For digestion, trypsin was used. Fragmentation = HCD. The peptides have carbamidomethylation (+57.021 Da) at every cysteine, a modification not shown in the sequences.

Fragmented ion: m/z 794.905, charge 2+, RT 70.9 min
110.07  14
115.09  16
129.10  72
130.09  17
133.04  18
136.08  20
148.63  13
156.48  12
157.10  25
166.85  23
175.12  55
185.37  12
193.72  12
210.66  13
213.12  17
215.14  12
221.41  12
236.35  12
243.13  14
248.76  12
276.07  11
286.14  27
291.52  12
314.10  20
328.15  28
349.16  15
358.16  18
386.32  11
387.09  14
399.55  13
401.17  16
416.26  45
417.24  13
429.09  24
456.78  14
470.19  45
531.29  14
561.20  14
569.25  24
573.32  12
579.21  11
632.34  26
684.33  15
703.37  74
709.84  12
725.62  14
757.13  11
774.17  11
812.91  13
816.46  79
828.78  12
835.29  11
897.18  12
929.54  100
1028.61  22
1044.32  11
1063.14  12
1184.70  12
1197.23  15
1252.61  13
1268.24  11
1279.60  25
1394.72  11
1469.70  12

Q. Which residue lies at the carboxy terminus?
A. Arginine [R].

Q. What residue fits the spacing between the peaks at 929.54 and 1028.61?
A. The distance between the peaks is 99.07, which fits the residue mass of valine (V), 99.07.

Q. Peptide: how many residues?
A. It has 14 residues.

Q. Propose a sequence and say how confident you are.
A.
  (carb)-LEDCVLLATDVAAR	secure, 99%

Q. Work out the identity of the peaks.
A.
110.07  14 [?]
115.09  16 [?]
129.10  72 [a(1)]
130.09  17 [?]
133.04  18 [immonium C(cam)]
136.08  20 [?]
148.63  13 [?]
156.48  12 [?]
157.10  25 [b(1)]
166.85  23 [?]
175.12  55 [y(1)]
185.37  12 [?]
193.72  12 [?]
210.66  13 [?]
213.12  17 [?]
215.14  12 [?]
221.41  12 [?]
236.35  12 [?]
243.13  14 [?]
248.76  12 [?]
276.07  11 [int(DC)]
286.14  27 [b(2)]
291.52  12 [?]
314.10  20 [?]
328.15  28 [?]
349.16  15 [?]
358.16  18 [?]
386.32  11 [?]
387.09  14 [?]
399.55  13 [?]
401.17  16 [b(3)]
416.26  45 [y(4)]
417.24  13 [?]
429.09  24 [?]
456.78  14 [?]
470.19  45 [?]
531.29  14 [y(5)]
561.20  14 [b(4)]
569.25  24 [?]
573.32  12 [?]
579.21  11 [?]
632.34  26 [y(6)]
684.33  15 [?]
703.37  74 [y(7)]
709.84  12 [?]
725.62  14 [?]
757.13  11 [?]
774.17  11 [?]
812.91  13 [?]
816.46  79 [y(8)]
828.78  12 [?]
835.29  11 [?]
897.18  12 [?]
929.54  100 [y(9)]
1028.61  22 [y(10)]
1044.32  11 [?]
1063.14  12 [?]
1184.70  12 [?]
1197.23  15 [?]
1252.61  13 [?]
1268.24  11 [?]
1279.60  25 [?]
1394.72  11 [?]
1469.70  12 [?]

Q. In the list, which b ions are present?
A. b1, b2, b3 and b4.

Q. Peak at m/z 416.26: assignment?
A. Ion y(4) is the peak at m/z 416.26: the last 4 residues (VAAR), charge 1+.

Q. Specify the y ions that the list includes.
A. y1, y4, y5, y6, y7, y8, y9 and y10.

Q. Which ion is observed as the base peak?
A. At m/z 929.54 the ion is y(9), which denotes the last 9 residues (LLATDVAAR), charge 1+.